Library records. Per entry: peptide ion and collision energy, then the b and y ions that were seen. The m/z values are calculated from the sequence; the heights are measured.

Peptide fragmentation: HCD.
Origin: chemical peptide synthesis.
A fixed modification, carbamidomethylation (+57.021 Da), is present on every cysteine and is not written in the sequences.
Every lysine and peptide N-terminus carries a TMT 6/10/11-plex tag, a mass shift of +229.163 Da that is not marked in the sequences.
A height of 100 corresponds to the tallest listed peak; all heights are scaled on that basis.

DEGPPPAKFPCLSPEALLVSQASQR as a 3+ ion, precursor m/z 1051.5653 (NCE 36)
• [175.119, 28] [y_1]
• [345.197, 54] [b_1]
• [461.247, 8] [y_4]
• [474.240, 45] [b_2]
• [531.261, 50] [b_3]
• [625.861, 100] [b_8²⁺]
• [628.314, 26] [b_4]
• [676.337, 24] [y_6]
• [699.395, 92] [b_9²⁺]
• [725.367, 9] [b_5]
• [775.406, 23] [y_7]
• [827.937, 34] [b_11²⁺]
• [884.479, 36] [b_12²⁺]
• [888.490, 21] [y_8]
• [893.457, 14] [b_7]
• [927.995, 53] [b_13²⁺]
• [1001.574, 15] [y_9]
• [1041.042, 18] [b_15²⁺]
• [1072.611, 25] [y_10]
• [1076.561, 21] [b_16²⁺]
• [1130.620, 13] [y_18²⁺]
• [1133.103, 16] [b_17²⁺]
• [1189.645, 16] [b_18²⁺]
• [1201.654, 8] [y_11]
• [1214.665, 14] [y_20²⁺]
• [1239.179, 8] [b_19²⁺]
• [1250.714, 19] [b_8]
• [1263.191, 18] [y_21²⁺]
• [1298.706, 73] [y_12]
• [1311.717, 19] [y_22²⁺]
• [1340.228, 20] [y_23²⁺]
• [1385.738, 36] [y_13]
• [1489.789, 7] [b_24²⁺]
• [1755.906, 36] [y_16]

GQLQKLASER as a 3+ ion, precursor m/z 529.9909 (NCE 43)
• [175.119, 100] [y_1]
• [287.192, 18] [b_1]
• [304.162, 7] [y_2]
• [391.194, 10] [y_3]
• [415.250, 49] [b_2]
• [462.231, 18] [y_4]
• [466.790, 5] [y_6²⁺]
• [507.329, 77] [b_5²⁺]
• [528.334, 26] [b_3]
• [530.819, 8] [y_7²⁺]
• [563.871, 33] [b_6²⁺]
• [575.315, 13] [y_5]
• [587.361, 8] [y_8²⁺]
• [599.390, 25] [b_7²⁺]
• [642.906, 13] [b_8²⁺]
• [651.391, 5] [y_9²⁺]
• [656.393, 18] [b_4]
• [707.427, 26] [b_9²⁺]
• [932.573, 2] [y_6]
• [1060.631, 2] [y_7]
• [1173.715, 1] [y_8]

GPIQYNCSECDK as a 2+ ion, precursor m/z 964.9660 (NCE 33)
• [287.192, 29] [b_1]
• [376.276, 100] [y_1]
• [384.244, 5] [b_2]
• [491.303, 8] [y_2]
• [497.328, 28] [b_3]
• [625.387, 36] [b_4]
• [651.333, 17] [y_3]
• [716.805, 1] [y_9²⁺]
• [780.376, 6] [y_4]
• [788.450, 17] [b_5]
• [821.874, 6] [y_11²⁺]
• [867.408, 10] [y_5]
• [902.493, 11] [b_6]
• [1027.439, 10] [y_6]
• [1062.524, 4] [b_7]
• [1141.482, 14] [y_7]
• [1149.556, 2] [b_8]
• [1278.599, 5] [b_9]
• [1304.545, 12] [y_8]
• [1432.603, 6] [y_9]
• [1438.629, 2] [b_10]
• [1553.656, 13] [b_11]
• [1642.740, 4] [y_11]

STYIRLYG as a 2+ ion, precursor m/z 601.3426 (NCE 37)
• [239.103, 21] [y_2]
• [317.202, 13] [b_1]
• [418.250, 24] [b_2]
• [425.753, 49] [b_5²⁺]
• [482.295, 7] [b_6²⁺]
• [508.288, 9] [y_4]
• [563.827, 9] [b_7²⁺]
• [581.313, 100] [b_3]
• [621.372, 6] [y_5]
• [694.397, 36] [b_4]
• [784.435, 14] [y_6]
• [885.483, 17] [y_7]